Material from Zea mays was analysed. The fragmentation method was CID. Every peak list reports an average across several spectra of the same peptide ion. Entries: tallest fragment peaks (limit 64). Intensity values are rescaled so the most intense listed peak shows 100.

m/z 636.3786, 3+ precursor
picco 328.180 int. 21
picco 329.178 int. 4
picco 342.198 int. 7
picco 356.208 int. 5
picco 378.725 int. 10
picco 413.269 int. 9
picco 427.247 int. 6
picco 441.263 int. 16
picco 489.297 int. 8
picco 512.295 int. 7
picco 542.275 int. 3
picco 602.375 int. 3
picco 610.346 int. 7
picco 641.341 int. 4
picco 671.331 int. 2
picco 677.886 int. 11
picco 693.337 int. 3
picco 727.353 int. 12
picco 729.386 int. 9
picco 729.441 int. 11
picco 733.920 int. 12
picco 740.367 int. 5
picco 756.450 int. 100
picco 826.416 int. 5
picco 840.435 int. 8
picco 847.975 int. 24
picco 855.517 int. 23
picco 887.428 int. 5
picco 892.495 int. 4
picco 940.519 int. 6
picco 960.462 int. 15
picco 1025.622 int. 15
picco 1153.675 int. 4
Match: IVDILAEQGIVPGIKVDK (prob. 99%)
PTMs: none; Theoretical neutral mass: 1906.1139 Da; Intensity explained: 70%; Backbone bonds with an ion: 9 of 17; Stretches of unproven order: I1-V2, L5-E7, G9-I10, P12-G13, K15-K18
Annotation: b3 328.180 | b3 iso1 329.178 | internal DIL 342.198 | y7++ 378.725 | a4 413.269 | internal ILAE 427.247 | b4 441.263 | y4 489.297 | y5 602.375 | internal PGIKVD 610.346 | y14++ 733.920 | y7 756.450 | y16++ 847.975 | y8 855.517 | y10 1025.622 | y11 1153.675